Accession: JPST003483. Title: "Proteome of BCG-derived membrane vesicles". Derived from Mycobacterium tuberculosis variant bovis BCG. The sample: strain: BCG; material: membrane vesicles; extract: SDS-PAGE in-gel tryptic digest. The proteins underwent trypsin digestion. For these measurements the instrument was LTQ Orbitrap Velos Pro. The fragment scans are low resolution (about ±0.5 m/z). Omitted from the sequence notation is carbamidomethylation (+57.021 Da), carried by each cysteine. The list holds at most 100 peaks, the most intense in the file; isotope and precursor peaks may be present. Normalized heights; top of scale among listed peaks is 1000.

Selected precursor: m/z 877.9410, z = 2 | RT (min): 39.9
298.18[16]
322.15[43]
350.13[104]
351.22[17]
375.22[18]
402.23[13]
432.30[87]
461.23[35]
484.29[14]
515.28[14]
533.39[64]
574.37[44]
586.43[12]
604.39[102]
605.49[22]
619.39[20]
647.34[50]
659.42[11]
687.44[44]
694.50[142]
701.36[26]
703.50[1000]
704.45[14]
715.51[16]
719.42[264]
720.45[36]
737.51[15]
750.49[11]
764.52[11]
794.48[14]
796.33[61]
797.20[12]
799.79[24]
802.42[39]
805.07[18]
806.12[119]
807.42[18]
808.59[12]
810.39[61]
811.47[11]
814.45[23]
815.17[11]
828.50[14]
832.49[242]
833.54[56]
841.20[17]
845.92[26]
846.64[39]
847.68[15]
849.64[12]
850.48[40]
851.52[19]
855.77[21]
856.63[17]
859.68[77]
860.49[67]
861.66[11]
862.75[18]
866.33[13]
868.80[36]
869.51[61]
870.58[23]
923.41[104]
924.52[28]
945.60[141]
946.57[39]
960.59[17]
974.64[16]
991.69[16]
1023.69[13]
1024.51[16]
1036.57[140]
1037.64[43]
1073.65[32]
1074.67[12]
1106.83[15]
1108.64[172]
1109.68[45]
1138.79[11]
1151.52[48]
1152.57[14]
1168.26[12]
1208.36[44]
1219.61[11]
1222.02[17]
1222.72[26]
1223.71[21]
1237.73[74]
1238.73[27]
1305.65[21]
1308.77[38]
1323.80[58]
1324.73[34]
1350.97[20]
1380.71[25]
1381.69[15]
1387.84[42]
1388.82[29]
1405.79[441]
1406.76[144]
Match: YWPAEYLIDATGTVR
Conf.: 99%
Elemental formula: C82H119N19O24 | Matched intensity: 74% | Backbone bonds with an ion: 11 of 14 | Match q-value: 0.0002 | Taxon: Mycobacterium tuberculosis
Peak identities: 703.50 (y13++); 1405.79 (y13); 719.42 (y7); 832.49 (y8); 1108.64 (y10); 1406.76 (y13 isotope); 694.50 (y13-H2O++); 945.60 (y9); 1036.57 (b8); 350.13 (b2); 923.41 (b7); 604.39 (y6); 432.30 (y4); 1237.73 (y11); 533.39 (y5); 810.39 (b6); 1323.80 (b11); 833.54 (y8 isotope); 647.34 (b5); 1151.52 (b9); 1109.68 (y10 isotope); 1037.64 (b8 isotope); 322.15 (a2); 1387.84 (y13-H2O); 946.57 (y9 isotope); 1308.77 (y12); 720.45 (y7 isotope); 1324.73 (b11 isotope); 924.52 (b7 isotope); 1238.73 (y11 isotope); 1222.72 (b10); 701.36 (y7-H2O); 1380.71 (b12); 814.45 (y8-H2O); 605.49 (y6 isotope); 1305.65 (b11-H2O); 1223.71 (b10 isotope); 351.22 (b2 isotope); 1381.69 (b12 isotope); 1152.57 (b9 isotope); 811.47 (b6 isotope)